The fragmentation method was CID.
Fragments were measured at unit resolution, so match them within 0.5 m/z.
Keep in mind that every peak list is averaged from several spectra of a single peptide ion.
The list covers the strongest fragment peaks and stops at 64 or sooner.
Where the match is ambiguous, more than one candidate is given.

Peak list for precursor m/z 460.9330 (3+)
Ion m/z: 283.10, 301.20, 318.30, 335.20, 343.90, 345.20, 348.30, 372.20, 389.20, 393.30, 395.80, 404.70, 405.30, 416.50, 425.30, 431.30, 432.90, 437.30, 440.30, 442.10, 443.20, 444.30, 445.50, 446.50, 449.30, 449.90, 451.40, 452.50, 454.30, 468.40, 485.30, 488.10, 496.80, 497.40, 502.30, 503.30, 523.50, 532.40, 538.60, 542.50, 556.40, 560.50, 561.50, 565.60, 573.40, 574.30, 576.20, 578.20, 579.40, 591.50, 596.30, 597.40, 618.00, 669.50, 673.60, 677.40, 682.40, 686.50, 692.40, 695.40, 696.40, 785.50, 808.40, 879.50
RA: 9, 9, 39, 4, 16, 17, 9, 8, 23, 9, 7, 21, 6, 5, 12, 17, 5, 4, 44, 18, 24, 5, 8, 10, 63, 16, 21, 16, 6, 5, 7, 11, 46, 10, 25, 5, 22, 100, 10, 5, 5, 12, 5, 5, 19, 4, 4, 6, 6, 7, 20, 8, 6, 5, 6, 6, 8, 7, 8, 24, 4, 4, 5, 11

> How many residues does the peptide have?
It has 14 residues.

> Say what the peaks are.
318.30 = y3 +GNK; 389.20 = y4 +A; 502.30 = y5 +L; 573.40 = y6 +A; 686.50 = y7 +I; 343.90 = y7++; 785.50 = y8 +V; 393.30 = y8++; 449.90 = y9++ +I; 591.50 = y12++ +PEG; 596.30 = b6; 695.40 = b7 +V; 348.30 = b7++; 808.40 = b8 +I; 404.70 = b8++; 879.50 = b9 +A; 440.30 = b9++; 496.80 = b10++ +L; 532.40 = b11++ +A; 301.20 = y3-NH3; 372.20 = y4-NH3; 485.30 = y5-NH3; 677.40 = b7-H2O; 431.30 = b9-H2O++; 523.50 = b11-H2O++; 503.30 = y5 13C; 574.30 = y6 13C; 597.40 = b6 13C; 696.40 = b7 13C

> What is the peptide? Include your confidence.
  QAPEGIVIALAGNK (high)

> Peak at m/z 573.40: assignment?
That peak, m/z 573.40, is y6: the last 6 residues (ALAGNK), charge 1+.

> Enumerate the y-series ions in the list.
y3, y4, y5, y6, y7, y8, y9 and y12.

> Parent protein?
GTP-binding protein ypt5 (ypt5, P36586), residues 116 to 129.